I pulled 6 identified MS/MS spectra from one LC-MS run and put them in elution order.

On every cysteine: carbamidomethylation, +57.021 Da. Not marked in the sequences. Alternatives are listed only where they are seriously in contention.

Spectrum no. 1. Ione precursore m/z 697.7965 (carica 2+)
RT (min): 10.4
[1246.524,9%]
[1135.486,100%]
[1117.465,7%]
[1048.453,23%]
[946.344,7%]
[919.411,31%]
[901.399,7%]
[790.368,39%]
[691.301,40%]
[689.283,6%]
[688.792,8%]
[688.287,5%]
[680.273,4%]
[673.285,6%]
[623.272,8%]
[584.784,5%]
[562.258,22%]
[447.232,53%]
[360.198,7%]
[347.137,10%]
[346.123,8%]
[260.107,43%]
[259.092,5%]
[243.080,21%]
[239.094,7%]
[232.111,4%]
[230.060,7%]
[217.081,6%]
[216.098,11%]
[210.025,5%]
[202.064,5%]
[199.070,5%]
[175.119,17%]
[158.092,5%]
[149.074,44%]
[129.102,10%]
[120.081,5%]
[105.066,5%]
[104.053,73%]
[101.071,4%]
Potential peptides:
1. MQSEEVEDSGGAR - 99%
Fragment matches:
[1246.524,9%] [y(12)-NH3]
[1135.486,100%] [y(11)]
[1117.465,7%] [y(11)-H2O]
[1048.453,23%] [y(10)]
[946.344,7%] [none]
[919.411,31%] [y(9)]
[901.399,7%] [y(9)-H2O]
[790.368,39%] [y(8)]
[691.301,40%] [y(7)]
[689.283,6%] [precursor-NH3 2+]
[688.792,8%] [precursor-H2O 2+]
[688.287,5%] [none]
[680.273,4%] [none]
[673.285,6%] [y(7)-H2O]
[623.272,8%] [y(12)-H2O 2+]
[584.784,5%] [none]
[562.258,22%] [y(6)]
[447.232,53%] [y(5)]
[360.198,7%] [y(4)]
[347.137,10%] [b(3)]
[346.123,8%] [SEE internal]
[260.107,43%] [b(2)]
[259.092,5%] [EE internal]
[243.080,21%] [b(2)-NH3]
[239.094,7%] [none]
[232.111,4%] [a(2)]
[230.060,7%] [none]
[217.081,6%] [SE internal]
[216.098,11%] [QS internal]
[210.025,5%] [none]
[202.064,5%] [none]
[199.070,5%] [SE-H2O internal]
[175.119,17%] [y(1)]
[158.092,5%] [y(1)-NH3]
[149.074,44%] [none]
[129.102,10%] [none]
[120.081,5%] [none]
[105.066,5%] [none]
[104.053,73%] [immonium M]
[101.071,4%] [immonium Q]

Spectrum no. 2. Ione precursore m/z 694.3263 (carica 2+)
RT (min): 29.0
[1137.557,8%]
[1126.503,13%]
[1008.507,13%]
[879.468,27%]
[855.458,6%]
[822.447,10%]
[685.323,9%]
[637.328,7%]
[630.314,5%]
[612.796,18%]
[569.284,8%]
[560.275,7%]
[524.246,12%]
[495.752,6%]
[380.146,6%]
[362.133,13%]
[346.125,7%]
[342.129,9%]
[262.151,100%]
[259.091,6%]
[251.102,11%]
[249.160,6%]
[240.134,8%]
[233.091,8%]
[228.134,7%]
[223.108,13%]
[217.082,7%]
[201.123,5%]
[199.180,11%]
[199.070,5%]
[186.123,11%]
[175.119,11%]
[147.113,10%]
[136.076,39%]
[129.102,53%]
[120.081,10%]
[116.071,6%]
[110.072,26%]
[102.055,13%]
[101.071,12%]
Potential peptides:
1. YSEEGKGIFDSR - 99%
Fragment matches:
[1137.557,8%] [y(10)]
[1126.503,13%] [b(10)]
[1008.507,13%] [y(9)]
[879.468,27%] [y(8)]
[855.458,6%] [none]
[822.447,10%] [y(7)]
[685.323,9%] [precursor-H2O 2+]
[637.328,7%] [y(5)]
[630.314,5%] [none]
[612.796,18%] [y(11) 2+]
[569.284,8%] [y(10) 2+]
[560.275,7%] [y(10)-H2O 2+]
[524.246,12%] [y(4)]
[495.752,6%] [y(9)-H2O 2+]
[380.146,6%] [b(3)]
[362.133,13%] [b(3)-H2O]
[346.125,7%] [SEE internal]
[342.129,9%] [none]
[262.151,100%] [y(2)]
[259.091,6%] [EE internal]
[251.102,11%] [b(2)]
[249.160,6%] [none]
[240.134,8%] [none]
[233.091,8%] [b(2)-H2O]
[228.134,7%] [none]
[223.108,13%] [a(2)]
[217.082,7%] [SE internal]
[201.123,5%] [none]
[199.180,11%] [none]
[199.070,5%] [SE-H2O internal]
[186.123,11%] [GK internal]
[175.119,11%] [y(1)]
[147.113,10%] [none]
[136.076,39%] [immonium Y]
[129.102,53%] [none]
[120.081,10%] [immonium F]
[116.071,6%] [none]
[110.072,26%] [none]
[102.055,13%] [immonium E]
[101.071,12%] [none]

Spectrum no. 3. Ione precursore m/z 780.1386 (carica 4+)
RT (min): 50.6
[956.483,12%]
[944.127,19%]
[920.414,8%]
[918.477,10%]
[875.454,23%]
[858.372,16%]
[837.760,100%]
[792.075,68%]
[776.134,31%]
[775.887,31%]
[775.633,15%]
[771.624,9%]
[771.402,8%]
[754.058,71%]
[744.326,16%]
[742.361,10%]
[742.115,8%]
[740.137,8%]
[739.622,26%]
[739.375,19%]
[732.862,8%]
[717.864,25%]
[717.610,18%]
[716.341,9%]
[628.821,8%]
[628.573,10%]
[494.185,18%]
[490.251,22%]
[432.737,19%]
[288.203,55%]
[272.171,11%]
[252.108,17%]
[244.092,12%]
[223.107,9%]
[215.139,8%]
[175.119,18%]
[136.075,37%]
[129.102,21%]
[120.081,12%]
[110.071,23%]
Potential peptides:
1. YSNELHNPLQTVTRPTASEDRYQELR - 90%
Fragment matches:
[956.483,12%] [y(24) 3+]
[944.127,19%] [none]
[920.414,8%] [none]
[918.477,10%] [y(23) 3+]
[875.454,23%] [y(22) 3+]
[858.372,16%] [b(7)]
[837.760,100%] [y(21) 3+]
[792.075,68%] [y(20) 3+]
[776.134,31%] [precursor-NH3 4+ iso1]
[775.887,31%] [precursor-NH3 4+]
[775.633,15%] [precursor-H2O 4+]
[771.624,9%] [none]
[771.402,8%] [none]
[754.058,71%] [y(19) 3+]
[744.326,16%] [b(6)]
[742.361,10%] [none]
[742.115,8%] [none]
[740.137,8%] [none]
[739.622,26%] [y(25) 4+ iso1]
[739.375,19%] [y(25) 4+]
[732.862,8%] [y(12) 2+]
[717.864,25%] [y(24) 4+ iso1]
[717.610,18%] [y(24) 4+]
[716.341,9%] [none]
[628.821,8%] [none]
[628.573,10%] [none]
[494.185,18%] [b(4)]
[490.251,22%] [y(7) 2+]
[432.737,19%] [y(6) 2+]
[288.203,55%] [y(2)]
[272.171,11%] [none]
[252.108,17%] [HN internal]
[244.092,12%] [NE internal]
[223.107,9%] [a(2)]
[215.139,8%] [none]
[175.119,18%] [y(1)]
[136.075,37%] [immonium Y]
[129.102,21%] [none]
[120.081,12%] [none]
[110.071,23%] [immonium H]

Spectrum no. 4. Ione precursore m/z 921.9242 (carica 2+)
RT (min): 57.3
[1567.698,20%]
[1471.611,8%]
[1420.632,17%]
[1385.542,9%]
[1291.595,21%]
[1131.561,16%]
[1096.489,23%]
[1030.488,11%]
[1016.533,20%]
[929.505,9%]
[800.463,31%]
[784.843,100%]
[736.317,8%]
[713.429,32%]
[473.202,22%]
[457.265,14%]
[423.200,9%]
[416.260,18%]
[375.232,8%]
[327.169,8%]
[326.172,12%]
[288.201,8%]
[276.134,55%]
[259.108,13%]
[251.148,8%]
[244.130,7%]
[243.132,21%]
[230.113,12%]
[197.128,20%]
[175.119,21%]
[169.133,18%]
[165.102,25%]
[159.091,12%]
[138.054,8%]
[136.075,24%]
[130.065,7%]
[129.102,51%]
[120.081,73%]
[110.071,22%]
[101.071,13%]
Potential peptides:
1. FQFECDSESPTVQLR - 99%
Fragment matches:
[1567.698,20%] [y(13)]
[1471.611,8%] [none]
[1420.632,17%] [y(12)]
[1385.542,9%] [none]
[1291.595,21%] [y(11)]
[1131.561,16%] [y(10)]
[1096.489,23%] [none]
[1030.488,11%] [none]
[1016.533,20%] [y(9)]
[929.505,9%] [y(8)]
[800.463,31%] [y(7)]
[784.843,100%] [none]
[736.317,8%] [none]
[713.429,32%] [y(6)]
[473.202,22%] [none]
[457.265,14%] [none]
[423.200,9%] [b(3)]
[416.260,18%] [y(3)]
[375.232,8%] [none]
[327.169,8%] [none]
[326.172,12%] [none]
[288.201,8%] [y(2)]
[276.134,55%] [b(2)]
[259.108,13%] [b(2)-NH3]
[251.148,8%] [none]
[244.130,7%] [none]
[243.132,21%] [none]
[230.113,12%] [none]
[197.128,20%] [none]
[175.119,21%] [y(1)]
[169.133,18%] [none]
[165.102,25%] [none]
[159.091,12%] [none]
[138.054,8%] [none]
[136.075,24%] [none]
[130.065,7%] [none]
[129.102,51%] [none]
[120.081,73%] [immonium F]
[110.071,22%] [none]
[101.071,13%] [immonium Q]

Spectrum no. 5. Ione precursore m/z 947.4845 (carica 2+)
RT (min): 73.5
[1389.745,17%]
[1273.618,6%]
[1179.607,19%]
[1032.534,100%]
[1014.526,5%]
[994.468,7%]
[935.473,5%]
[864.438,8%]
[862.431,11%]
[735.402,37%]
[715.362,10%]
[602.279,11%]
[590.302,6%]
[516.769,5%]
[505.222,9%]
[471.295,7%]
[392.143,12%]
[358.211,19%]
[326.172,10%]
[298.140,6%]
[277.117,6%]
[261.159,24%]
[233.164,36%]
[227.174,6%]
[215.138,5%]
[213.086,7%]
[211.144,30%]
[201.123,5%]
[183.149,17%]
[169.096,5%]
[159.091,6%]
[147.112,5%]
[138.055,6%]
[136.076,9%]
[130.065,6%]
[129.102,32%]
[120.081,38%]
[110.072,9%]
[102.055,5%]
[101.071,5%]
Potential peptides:
1. LFEDPLFPAEPSSLGFK - 99%
Fragment matches:
[1389.745,17%] [y(13)]
[1273.618,6%] [none]
[1179.607,19%] [y(11)]
[1032.534,100%] [y(10)]
[1014.526,5%] [y(10)-H2O]
[994.468,7%] [none]
[935.473,5%] [y(9)]
[864.438,8%] [y(8)]
[862.431,11%] [b(7)]
[735.402,37%] [y(7)]
[715.362,10%] [b(6)]
[602.279,11%] [b(5)]
[590.302,6%] [y(11) 2+]
[516.769,5%] [y(10) 2+]
[505.222,9%] [b(4)]
[471.295,7%] [none]
[392.143,12%] [FED internal]
[358.211,19%] [PLF internal]
[326.172,10%] [DPL internal]
[298.140,6%] [PAE internal]
[277.117,6%] [FE internal]
[261.159,24%] [b(2)]
[233.164,36%] [a(2)]
[227.174,6%] [none]
[215.138,5%] [none]
[213.086,7%] [DP internal]
[211.144,30%] [PL internal]
[201.123,5%] [SL internal]
[183.149,17%] [PL-CO internal]
[169.096,5%] [PA internal]
[159.091,6%] [none]
[147.112,5%] [y(1)]
[138.055,6%] [none]
[136.076,9%] [none]
[130.065,6%] [none]
[129.102,32%] [y(1)-H2O]
[120.081,38%] [immonium F]
[110.072,9%] [none]
[102.055,5%] [immonium E]
[101.071,5%] [none]

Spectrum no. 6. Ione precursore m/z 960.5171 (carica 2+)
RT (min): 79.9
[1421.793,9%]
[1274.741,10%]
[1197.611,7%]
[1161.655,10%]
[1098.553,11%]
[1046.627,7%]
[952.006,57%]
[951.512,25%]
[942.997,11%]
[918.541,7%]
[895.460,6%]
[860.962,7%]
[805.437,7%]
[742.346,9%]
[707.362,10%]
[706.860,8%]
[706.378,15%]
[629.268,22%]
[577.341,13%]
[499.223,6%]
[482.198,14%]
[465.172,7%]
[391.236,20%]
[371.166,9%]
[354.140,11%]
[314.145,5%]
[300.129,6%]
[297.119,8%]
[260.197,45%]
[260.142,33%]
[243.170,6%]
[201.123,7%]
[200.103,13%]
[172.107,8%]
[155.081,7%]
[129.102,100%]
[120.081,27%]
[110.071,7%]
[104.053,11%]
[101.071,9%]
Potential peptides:
1. QANGQFIDKLVESVMKL - 99%
Fragment matches:
[1421.793,9%] [y(12)]
[1274.741,10%] [y(11)]
[1197.611,7%] [b(11)-NH3]
[1161.655,10%] [y(10)]
[1098.553,11%] [b(10)-NH3]
[1046.627,7%] [y(9)]
[952.006,57%] [precursor-NH3 2+]
[951.512,25%] [precursor-H2O 2+]
[942.997,11%] [none]
[918.541,7%] [y(8)]
[895.460,6%] [none]
[860.962,7%] [y(15) 2+]
[805.437,7%] [y(7)]
[742.346,9%] [b(7)-NH3]
[707.362,10%] [b(13)-NH3 2+]
[706.860,8%] [b(13)-H2O 2+]
[706.378,15%] [y(6)]
[629.268,22%] [b(6)-NH3]
[577.341,13%] [y(5)]
[499.223,6%] [b(5)]
[482.198,14%] [b(5)-NH3]
[465.172,7%] [none]
[391.236,20%] [y(3)]
[371.166,9%] [b(4)]
[354.140,11%] [b(4)-NH3]
[314.145,5%] [b(3)]
[300.129,6%] [NGQ internal]
[297.119,8%] [b(3)-NH3]
[260.197,45%] [y(2)]
[260.142,33%] [MK internal]
[243.170,6%] [y(2)-NH3]
[201.123,7%] [none]
[200.103,13%] [b(2)]
[172.107,8%] [a(2)]
[155.081,7%] [none]
[129.102,100%] [none]
[120.081,27%] [immonium F]
[110.071,7%] [none]
[104.053,11%] [immonium M]
[101.071,9%] [a(1)]

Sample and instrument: Sample organism: Homo sapiens. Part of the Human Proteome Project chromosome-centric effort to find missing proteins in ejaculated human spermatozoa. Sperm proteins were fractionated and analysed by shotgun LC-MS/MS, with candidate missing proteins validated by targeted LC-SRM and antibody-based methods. Sample conditions: material: ejaculated spermatozoa. Frag. method: HCD.